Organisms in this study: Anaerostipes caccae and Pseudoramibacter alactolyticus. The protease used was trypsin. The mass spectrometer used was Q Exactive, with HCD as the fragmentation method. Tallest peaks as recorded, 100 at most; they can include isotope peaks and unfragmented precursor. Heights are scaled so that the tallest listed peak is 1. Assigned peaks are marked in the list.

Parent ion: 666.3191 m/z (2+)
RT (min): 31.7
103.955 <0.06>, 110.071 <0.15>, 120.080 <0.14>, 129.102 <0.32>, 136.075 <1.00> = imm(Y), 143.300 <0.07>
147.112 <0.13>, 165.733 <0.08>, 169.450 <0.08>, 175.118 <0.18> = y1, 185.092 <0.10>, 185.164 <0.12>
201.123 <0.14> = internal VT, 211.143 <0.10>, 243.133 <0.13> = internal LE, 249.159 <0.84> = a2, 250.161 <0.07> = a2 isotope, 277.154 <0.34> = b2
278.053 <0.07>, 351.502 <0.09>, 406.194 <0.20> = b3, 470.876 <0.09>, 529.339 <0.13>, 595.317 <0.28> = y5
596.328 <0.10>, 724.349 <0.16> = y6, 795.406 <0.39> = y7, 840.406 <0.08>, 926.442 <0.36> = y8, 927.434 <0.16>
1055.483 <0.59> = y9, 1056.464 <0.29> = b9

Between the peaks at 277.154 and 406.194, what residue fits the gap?
Difference 129.040, in line with glutamate (E) (residue mass 129.043).

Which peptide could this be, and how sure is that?
YLEMAEGYVTR
Reliability: almost certain, 99%